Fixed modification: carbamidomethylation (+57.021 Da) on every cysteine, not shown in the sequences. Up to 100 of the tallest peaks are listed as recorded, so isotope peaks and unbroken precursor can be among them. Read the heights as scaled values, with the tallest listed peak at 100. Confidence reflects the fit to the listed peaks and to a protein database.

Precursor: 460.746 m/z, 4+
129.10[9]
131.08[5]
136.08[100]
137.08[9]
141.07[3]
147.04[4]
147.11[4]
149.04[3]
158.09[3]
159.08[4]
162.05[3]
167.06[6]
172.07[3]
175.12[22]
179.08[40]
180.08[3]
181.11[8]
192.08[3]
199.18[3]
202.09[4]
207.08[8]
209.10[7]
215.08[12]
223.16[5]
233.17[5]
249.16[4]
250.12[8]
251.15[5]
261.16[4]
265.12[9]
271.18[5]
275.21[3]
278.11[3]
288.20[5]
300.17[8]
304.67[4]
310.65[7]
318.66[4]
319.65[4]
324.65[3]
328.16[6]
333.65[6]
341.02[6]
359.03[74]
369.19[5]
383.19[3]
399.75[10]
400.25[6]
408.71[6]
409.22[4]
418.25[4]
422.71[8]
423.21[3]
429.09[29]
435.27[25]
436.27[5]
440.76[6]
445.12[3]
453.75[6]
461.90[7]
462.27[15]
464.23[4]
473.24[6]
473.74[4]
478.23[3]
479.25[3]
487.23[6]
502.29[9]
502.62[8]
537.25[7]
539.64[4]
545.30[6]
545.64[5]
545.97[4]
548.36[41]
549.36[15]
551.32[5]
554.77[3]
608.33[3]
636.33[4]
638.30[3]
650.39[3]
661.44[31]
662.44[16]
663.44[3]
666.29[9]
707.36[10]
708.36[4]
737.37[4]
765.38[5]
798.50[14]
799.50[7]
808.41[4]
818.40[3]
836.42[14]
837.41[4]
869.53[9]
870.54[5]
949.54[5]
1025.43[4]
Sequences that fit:
* [Carbamyl]-YEGGREHVAHLLFLR | near certain
Modifications: carbamylation on the N-terminus
Formula: C83H126N26O22
Calculated mass: 1838.9540 Da
Matched intensity: 51%
Source protein: Alpha-1-acid glycoprotein 2 (ORM2, P19652)
Protein positions: 109-123
Annotation: imm(Y) = 136.08; y4 = 548.36; a1 = 179.08; y5 = 661.44; y3 = 435.27; y1 = 175.12; y5 M+1 = 662.44; y4 M+1 = 549.36; y6 = 798.50; y6++ = 399.75; y7 = 869.53; y13+++ = 502.29; imm(Y) M+1 = 137.08; y13+++ M+1 = 502.62; b1 = 207.08; int AH-CO = 181.11; int AH = 209.10; y6 M+1 = 799.50; y14+++ = 545.30; y6++ M+1 = 400.25; y3 M+1 = 436.27; int HL = 251.15; y2-NH3 = 271.18; y2 = 288.20; int HL-CO = 223.16; y7 M+1 = 870.54; y14+++ M+1 = 545.64; int LF-CO = 233.17; y3-NH3 = 418.25; int LF = 261.16; y14+++ M+2 = 545.97; y1-NH3 = 158.09; a1 M+1 = 180.08; y5 M+2 = 663.44

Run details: The sample is from Homo sapiens. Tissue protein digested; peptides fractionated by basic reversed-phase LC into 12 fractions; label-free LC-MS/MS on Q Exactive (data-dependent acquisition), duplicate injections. Conditions of this sample: material: lung tissue; clinical group: lung squamous cell carcinoma tumor; method: label-free LC-MS/MS, Q Exactive, basic reversed-phase fractionation; fraction: bRPLC fraction 10. The peptides result from digestion with trypsin. Note that fragmentation was by HCD.